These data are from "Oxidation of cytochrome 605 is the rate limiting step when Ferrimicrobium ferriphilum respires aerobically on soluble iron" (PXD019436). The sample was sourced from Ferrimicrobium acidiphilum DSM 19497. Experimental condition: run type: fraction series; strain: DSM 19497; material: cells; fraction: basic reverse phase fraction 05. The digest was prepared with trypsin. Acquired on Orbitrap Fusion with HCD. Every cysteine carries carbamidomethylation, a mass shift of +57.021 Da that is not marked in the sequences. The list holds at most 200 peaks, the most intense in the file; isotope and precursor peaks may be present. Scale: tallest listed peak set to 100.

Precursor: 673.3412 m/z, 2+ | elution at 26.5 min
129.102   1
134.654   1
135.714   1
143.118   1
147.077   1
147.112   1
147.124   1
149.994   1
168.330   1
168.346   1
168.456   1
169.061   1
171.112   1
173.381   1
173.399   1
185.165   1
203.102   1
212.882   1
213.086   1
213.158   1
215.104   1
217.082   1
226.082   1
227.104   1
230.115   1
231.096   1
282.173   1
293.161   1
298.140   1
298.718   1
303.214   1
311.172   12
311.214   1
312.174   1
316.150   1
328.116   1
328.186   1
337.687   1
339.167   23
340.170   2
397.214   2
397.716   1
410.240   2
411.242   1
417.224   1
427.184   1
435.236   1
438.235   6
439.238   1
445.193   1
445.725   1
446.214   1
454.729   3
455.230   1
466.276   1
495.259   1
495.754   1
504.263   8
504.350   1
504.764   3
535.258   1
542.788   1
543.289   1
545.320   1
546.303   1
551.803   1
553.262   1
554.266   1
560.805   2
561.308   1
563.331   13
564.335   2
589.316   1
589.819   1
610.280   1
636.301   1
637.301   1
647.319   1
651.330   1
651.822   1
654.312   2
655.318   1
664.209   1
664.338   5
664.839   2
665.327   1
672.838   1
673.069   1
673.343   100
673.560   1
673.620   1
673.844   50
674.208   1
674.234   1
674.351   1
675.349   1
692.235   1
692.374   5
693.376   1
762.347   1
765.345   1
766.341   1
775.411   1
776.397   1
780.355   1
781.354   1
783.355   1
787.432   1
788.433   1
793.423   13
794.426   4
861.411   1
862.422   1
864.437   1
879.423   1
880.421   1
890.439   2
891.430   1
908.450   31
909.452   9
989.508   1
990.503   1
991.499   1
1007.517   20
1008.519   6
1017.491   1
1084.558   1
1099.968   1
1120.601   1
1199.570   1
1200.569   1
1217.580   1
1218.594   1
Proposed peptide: AN[-17.0265]GIVDTEPYRK
Confidence: moderate, 75%
Precursor neutral mass: 1344.668 Da
Ions assigned: 129.102 y1-H2O, 143.118 int. GI-CO, 147.112 y1, 169.061 b2, 171.112 int. GI, 203.102 int. TE-CO, 213.086 int. TE-H2O, 215.104 int. VD, 217.082 int. DT, 226.082 b3, 227.104 int. EP, 231.096 int. TE, 298.140 int. VDT-H2O, 303.214 y2, 311.172 a4, 312.174 a4 isotope, 316.150 int. VDT, 328.186 int. IVD, 339.167 b4, 340.170 b4 isotope, 397.214 y6^2, 397.716 y6^2 isotope, 410.240 a5, 411.242 a5 isotope, 417.224 int. PYR, 438.235 b5, 439.238 b5 isotope, 445.193 int. VDTE, 445.725 y7-H2O^2, 446.214 y7-NH3^2, 454.729 y7^2, 455.230 y7^2 isotope, 466.276 y3, 495.259 y8-H2O^2, 495.754 y8-NH3^2, 504.263 y8^2, 504.764 y8^2 isotope, 545.320 y4-H2O, 546.303 y4-NH3, 551.803 y9-H2O^2, 553.262 b6, 554.266 b6 isotope, 560.805 y9^2, 561.308 y9^2 isotope, 563.331 y4, 564.335 y4 isotope, 589.316 y10^2, 589.819 y10^2 isotope, 636.301 b7-H2O, 637.301 b7-H2O isotope, 654.312 b7, 655.318 b7 isotope, 664.338 p-H2O^2, 664.839 p-H2O^2 isotope, 673.343 p^2, 673.844 p^2 isotope, 674.351 p^2 2nd isotope, 692.374 y5, 693.376 y5 isotope, 765.345 b8-H2O, 775.411 y6-H2O, 776.397 y6-NH3, 783.355 b8, 793.423 y6, 794.426 y6 isotope, 890.439 y7-H2O, 891.430 y7-NH3, 908.450 y7, 909.452 y7 isotope, 989.508 y8-H2O, 990.503 y8-H2O isotope, 991.499 y8-H2O 2nd isotope, 1007.517 y8, 1008.519 y8 isotope, 1120.601 y9, 1199.570 b11, 1200.569 b11 isotope